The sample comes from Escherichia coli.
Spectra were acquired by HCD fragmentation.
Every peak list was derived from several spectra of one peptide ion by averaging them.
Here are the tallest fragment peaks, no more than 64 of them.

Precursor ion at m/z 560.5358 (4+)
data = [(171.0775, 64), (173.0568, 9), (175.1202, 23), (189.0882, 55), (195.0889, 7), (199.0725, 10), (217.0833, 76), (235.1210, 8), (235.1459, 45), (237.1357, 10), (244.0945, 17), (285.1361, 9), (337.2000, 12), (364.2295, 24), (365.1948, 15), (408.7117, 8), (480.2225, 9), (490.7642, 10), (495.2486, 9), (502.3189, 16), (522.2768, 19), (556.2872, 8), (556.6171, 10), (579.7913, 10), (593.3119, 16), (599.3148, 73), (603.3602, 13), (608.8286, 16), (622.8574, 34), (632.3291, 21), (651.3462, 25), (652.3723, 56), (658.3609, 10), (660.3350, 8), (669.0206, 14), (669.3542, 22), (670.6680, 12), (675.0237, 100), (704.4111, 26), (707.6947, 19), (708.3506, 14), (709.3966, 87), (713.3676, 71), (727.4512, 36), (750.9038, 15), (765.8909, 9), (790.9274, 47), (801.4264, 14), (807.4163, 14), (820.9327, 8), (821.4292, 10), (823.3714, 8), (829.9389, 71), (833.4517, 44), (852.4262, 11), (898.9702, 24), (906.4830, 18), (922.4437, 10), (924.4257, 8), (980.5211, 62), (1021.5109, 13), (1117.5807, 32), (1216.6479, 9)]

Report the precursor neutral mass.
Taking the proton mass 1.00728 off the m/z and then multiplying by 4 gives 2238.114 Da.

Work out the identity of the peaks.
189.0882: a2, 195.0889: int(HG), 199.0725: b2-H2O, 217.0833: b2, 237.1357: int(VH), 244.0945: int(DAG), 285.1361: int(HF), 365.1948: int(AGVH), 408.7117: y7-NH3^2, 490.7642: y8^2, 556.2872: parent-NH3^4, 599.3148: y16^3, 603.3602: y5, 608.8286: y10^2, 651.3462: y18^3, 658.3609: y11^2, 675.0237: y19^3, 704.4111: y6, 713.3676: y20^3, 750.9038: y13^2, 801.4264: y14^2, 820.9327: y15-H2O^2, 821.4292: y15-NH3^2, 829.9389: y15^2, 833.4517: y7, 924.4257: b10, 980.5211: y8, 1117.5807: y9, 1216.6479: y10

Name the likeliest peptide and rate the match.
TDAGVHGTGQVVHFETTAQRK
How sure: 99%
Close rivals: -